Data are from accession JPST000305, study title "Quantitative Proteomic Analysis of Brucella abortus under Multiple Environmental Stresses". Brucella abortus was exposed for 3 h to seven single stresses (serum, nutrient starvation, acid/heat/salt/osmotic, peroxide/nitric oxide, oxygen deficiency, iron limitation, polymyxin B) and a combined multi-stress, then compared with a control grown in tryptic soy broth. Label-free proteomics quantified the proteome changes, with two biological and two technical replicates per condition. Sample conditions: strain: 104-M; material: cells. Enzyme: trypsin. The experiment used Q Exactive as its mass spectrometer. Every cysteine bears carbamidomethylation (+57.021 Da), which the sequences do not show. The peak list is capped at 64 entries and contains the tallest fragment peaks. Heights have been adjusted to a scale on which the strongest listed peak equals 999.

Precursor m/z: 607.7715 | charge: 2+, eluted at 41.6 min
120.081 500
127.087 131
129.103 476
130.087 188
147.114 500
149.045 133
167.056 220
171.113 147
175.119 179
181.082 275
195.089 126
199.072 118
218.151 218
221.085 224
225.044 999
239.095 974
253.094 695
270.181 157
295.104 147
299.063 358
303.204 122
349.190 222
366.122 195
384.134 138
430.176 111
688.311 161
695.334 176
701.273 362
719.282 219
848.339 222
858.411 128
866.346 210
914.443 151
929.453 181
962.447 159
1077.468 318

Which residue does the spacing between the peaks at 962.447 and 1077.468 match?
Here the gap is 115.021, a match for aspartate (D) with its residue mass of 115.027.

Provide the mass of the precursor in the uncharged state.
Take the m/z, subtract 1.00728, multiply what remains by 2, and you get 1213.528 Da.

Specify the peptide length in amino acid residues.
10 residues long.

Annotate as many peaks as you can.
147.114: y1; 218.151: y2; 349.190: y3; 962.447: y8; 1077.468: y9; 253.094: b2; 384.134: b3; 719.282: b6; 866.346: b7; 129.103: y1-H2O; 130.087: y1-NH3; 366.122: b3-H2O; 701.273: b6-H2O; 848.339: b7-H2O; 120.081: immonium F

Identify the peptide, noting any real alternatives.
1. HDMYATFMAK [high]

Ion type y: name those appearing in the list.
y1, y2, y3, y8 and y9.

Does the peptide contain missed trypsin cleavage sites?
Missed cleavages: none.

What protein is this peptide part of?
Glutamine synthetase family protein (BruAb2_0464, Q578P8), residues 266 to 275.

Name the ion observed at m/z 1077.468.
m/z 1077.468 corresponds to y9, i.e. the last 9 residues (DMYATFMAK), charge 1+.